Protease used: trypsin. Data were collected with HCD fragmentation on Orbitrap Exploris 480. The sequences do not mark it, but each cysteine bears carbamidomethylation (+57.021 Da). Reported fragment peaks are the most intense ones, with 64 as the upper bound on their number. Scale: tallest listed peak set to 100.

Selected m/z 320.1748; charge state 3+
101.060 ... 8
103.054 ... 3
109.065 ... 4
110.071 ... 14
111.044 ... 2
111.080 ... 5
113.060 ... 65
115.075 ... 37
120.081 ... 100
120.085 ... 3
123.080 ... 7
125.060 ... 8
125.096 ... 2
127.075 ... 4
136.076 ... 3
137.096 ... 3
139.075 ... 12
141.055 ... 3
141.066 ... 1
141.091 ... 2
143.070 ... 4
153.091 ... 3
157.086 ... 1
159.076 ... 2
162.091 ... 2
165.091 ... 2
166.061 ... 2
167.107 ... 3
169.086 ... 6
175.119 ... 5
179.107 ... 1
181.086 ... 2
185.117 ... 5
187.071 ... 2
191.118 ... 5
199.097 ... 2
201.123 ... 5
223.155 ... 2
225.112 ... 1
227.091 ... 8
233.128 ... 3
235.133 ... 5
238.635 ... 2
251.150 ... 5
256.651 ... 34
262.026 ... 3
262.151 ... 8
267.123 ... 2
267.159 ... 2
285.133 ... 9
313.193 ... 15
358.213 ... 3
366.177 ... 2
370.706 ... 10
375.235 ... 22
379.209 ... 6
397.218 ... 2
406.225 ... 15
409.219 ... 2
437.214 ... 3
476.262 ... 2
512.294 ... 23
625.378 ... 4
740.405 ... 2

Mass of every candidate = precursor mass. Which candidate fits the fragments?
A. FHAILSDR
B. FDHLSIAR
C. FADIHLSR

The answer is FADIHLSR, option C. Number of matched b and y ions: 5 for A, 2 for B and 10 for C.

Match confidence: 99%
Peak labels: 110.07 [imm(H)] | 120.08 [imm(F)] | 159.08 [internal-AD-CO] | 175.12 [y1+] | 187.07 [internal-AD] | 191.12 [a2+] | 201.12 [internal-LS] | 223.16 [internal-IH-CO] | 251.15 [internal-IH] | 256.65 [y4++] | 262.15 [y2+] | 313.19 [y5++] | 358.21 [y3-NH3+] | 366.18 [internal-DIH] | 370.71 [y6++] | 375.24 [y3+] | 397.22 [y7-H2O++] | 406.23 [y7++] | 437.21 [internal-ADIH] | 512.29 [y4+] | 625.38 [y5+] | 740.41 [y6+]